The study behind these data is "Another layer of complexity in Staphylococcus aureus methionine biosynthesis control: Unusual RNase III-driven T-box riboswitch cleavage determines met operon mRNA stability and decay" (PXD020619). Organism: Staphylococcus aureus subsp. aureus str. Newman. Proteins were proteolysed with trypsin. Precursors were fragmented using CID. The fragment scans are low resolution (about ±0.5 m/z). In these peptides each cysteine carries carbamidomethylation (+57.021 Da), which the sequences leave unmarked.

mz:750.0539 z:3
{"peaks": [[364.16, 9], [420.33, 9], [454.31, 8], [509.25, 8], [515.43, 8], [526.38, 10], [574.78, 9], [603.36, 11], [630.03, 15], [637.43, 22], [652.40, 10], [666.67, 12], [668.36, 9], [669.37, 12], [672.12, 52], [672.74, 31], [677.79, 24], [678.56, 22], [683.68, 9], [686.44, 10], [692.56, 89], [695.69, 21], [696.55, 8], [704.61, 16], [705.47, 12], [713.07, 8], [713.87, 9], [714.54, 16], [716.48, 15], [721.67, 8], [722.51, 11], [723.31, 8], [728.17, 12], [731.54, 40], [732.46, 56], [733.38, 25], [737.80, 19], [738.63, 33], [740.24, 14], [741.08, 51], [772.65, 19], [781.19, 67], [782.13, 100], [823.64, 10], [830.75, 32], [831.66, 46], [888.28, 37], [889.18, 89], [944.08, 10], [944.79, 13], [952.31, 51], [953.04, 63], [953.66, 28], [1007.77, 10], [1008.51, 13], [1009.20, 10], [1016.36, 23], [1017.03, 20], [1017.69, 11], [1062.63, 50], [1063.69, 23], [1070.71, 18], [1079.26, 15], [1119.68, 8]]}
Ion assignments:
- 526.38: y4
- 574.78: y10(2+)
- 782.13: y14(2+)
- 831.66: y15(2+) +V
- 889.18: y16(2+) +D
- 953.04: y17(2+) +Q
- 1017.03: y18(2+) +Q
- 686.44: b6
- 509.25: y4-17
- 454.31: b4-18
- 668.36: b6-18
- 669.37: b6-17
- 740.24: b7-17
Possible sequences:
- TNQQDVATNQAVQTSK(+8)PMIR(+10) [90%]
Modified residues: a heavy SILAC label on K16 and a heavy SILAC label on R20 | Monoisotopic mass: 2247.1396 Da | Matched intensity: 26% | Source protein: FtsK/SpoIIIE (DNA translocase stage III) family protein (NWMN_1634, A0A0H3K908) | Protein positions: 790-809 | Observed mass: 2247.140 Da | Stretches of unproven order: T1-N2, A7-Q10, A11-K16, P17-R20